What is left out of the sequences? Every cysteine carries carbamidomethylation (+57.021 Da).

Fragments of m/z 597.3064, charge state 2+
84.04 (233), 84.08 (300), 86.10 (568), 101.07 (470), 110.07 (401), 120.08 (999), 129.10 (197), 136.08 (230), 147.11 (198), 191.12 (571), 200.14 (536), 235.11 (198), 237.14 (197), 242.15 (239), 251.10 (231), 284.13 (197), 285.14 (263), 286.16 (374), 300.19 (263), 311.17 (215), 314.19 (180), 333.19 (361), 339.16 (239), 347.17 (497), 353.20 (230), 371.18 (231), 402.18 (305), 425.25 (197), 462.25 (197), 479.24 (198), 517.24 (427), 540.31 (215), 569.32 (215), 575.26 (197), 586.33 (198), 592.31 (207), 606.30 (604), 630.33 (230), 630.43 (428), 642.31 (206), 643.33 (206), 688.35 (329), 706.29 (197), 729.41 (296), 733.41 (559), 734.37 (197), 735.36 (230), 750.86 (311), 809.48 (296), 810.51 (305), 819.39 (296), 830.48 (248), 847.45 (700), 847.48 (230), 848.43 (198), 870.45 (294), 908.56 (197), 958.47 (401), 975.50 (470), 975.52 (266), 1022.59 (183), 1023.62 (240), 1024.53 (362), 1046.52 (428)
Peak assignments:
y2 333.19
y4 606.30
y5 734.37
y6 847.45
y7 975.50
y8 1046.52
b3 347.17
y1-H2O 129.10
y7-NH3 958.47
a2 191.12
internal LQC 402.18
Imm-L/I 86.10
Imm-Q 101.07
Imm-F 120.08
Peptide call: FAQLQCLWK (prob. 0.99)
Elemental formula: C56H84N14O13S; Theoretical neutral mass: 1192.6063 Da; Mass error: -6.7 ppm; Intensity explained: 34%; Bond coverage: 6 of 8; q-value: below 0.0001; Source protein: Solute carrier family 66 member 3 (SLC66A3, Q8N755); Species: Homo sapiens; Precursor neutral mass: 1192.598 Da; Residues the ladder does not order: C6-L7, W8-K9

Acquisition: In terms of species, the sample is from Homo sapiens. For digestion, trypsin was used. Instrument of acquisition: TripleTOF 5600.